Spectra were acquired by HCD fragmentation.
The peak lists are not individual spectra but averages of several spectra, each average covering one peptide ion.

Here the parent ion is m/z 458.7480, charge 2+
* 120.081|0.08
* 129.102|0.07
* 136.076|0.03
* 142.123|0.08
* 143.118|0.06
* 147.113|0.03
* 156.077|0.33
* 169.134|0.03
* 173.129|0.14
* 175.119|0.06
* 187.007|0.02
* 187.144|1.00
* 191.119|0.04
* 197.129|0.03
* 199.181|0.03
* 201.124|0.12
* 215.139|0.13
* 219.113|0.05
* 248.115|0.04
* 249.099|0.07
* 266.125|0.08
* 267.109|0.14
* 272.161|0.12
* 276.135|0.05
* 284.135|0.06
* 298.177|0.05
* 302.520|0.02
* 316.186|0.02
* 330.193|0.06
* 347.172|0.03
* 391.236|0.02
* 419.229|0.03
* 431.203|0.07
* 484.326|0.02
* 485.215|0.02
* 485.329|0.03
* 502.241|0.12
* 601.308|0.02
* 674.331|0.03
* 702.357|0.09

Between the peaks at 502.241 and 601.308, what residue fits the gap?
Gap 99.067: valine (V), residue mass 99.068.

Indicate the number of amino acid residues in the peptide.
8 residues.

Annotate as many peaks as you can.
ion	m/z
a2	187.14
y1	156.08
int(TV-CO)	173.13
y2-NH3	267.11
b2	215.14
y4	502.24
int(TV)	201.12
int(TVA)	272.16
y6	702.36
F immonium	120.08
y2-H2O	266.13
y3	431.20
y2	284.14
int(AF)	219.11
int(FQ)	276.14
b3-H2O	298.18
int(AF-CO)	191.12
int(AFQ)	347.17
int(TVAF)	419.23
b2-H2O	197.13
b3	316.19
y4-NH3	485.22
y5	601.31

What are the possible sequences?
TITVAFQH (0.99)

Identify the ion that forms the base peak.
The m/z 187.144 peak is a2, meaning the first 2 residues (TI), charge 1+, minus CO.

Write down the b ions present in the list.
b2 and b3.

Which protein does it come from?
PTS system mannose-specific EIIC component (manY, P69801), residues 115 to 122.